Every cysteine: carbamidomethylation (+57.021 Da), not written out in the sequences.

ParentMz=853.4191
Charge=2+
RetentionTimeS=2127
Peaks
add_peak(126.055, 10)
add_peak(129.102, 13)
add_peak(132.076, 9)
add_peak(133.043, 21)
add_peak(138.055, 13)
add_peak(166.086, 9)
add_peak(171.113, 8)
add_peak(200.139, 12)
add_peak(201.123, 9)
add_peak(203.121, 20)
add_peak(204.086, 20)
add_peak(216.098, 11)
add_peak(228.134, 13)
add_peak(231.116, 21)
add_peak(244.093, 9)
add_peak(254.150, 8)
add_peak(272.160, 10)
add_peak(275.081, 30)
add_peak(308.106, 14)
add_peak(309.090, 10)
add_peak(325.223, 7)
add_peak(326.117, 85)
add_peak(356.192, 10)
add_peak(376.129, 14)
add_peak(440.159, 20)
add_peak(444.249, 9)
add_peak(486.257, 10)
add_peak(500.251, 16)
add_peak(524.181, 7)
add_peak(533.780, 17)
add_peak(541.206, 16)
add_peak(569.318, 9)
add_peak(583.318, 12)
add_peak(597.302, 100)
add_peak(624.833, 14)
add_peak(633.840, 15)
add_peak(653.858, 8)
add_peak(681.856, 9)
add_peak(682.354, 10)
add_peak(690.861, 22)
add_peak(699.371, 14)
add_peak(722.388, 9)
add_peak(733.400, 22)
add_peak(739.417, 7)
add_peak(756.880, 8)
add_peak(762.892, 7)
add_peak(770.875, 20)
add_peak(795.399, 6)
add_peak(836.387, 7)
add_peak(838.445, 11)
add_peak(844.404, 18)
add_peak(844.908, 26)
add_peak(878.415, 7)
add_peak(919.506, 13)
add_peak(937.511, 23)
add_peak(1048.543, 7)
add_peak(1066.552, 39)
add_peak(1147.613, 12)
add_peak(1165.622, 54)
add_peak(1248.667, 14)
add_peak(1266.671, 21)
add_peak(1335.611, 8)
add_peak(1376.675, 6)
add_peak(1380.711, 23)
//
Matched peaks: y1 (166.086), y2 (326.117), y3 (440.159), y4 (541.206), y11 (1335.611), b2 (171.113), b3 (272.160), b5 (486.257), b8 (838.445), b9 (937.511), b10 (1066.552), b10++ (533.780), b11 (1165.622), b11++ (583.318), b12 (1266.671), b12++ (633.840), b13 (1380.711), b13++ (690.861), b14++ (770.875), y2-H2O (308.106), y4-NH3 (524.181), b3-H2O (254.150), b7-H2O (733.400), b9-H2O (919.506), b10-H2O (1048.543), b11-H2O (1147.613), b12-H2O (1248.667), b12-H2O++ (624.833), b13-H2O++ (681.856), b13-NH3++ (682.354), prec-H2O++ (844.404), prec-NH3++ (844.908), internal TV (201.123), internal TN (216.098), internal NC (275.081), internal TNC (376.129), internal TVDK (444.249), imm C(cam) (133.043)
Plausible peptides:
- LGTVDKHSVEVTNCF (confidence 90%)
Protein: Eukaryotic translation initiation factor 3 subunit F (EIF3F, O00303)
Location: 121-135
Precursor neutral mass: 1704.824 Da
Order not shown by the fragments: L1-G2, K6-S8

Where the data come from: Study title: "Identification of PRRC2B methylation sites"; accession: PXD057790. The sample comes from Homo sapiens. The sample: strain: HEK 293T; extract: chymotrypsin digest. The proteins were cleaved with chymotrypsin. Instrument used: Q Exactive. Fragmentation used: HCD.